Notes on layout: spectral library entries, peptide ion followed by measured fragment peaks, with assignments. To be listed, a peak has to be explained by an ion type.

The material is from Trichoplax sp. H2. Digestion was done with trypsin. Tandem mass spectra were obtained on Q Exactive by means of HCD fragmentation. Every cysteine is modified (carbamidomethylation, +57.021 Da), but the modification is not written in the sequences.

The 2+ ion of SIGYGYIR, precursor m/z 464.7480
(86.097 m/z, 77) [immonium L/I], (136.076 m/z, 18) [immonium Y], (171.113 m/z, 2) [internal-IG], (173.128 m/z, 100) [a2], (175.119 m/z, 16) [y1],
(201.123 m/z, 16) [b2], (258.144 m/z, 4) [b3], (288.201 m/z, 3) [y2], (508.287 m/z, 9) [y4], (728.375 m/z, 21) [y6]
Posterior probability: 95%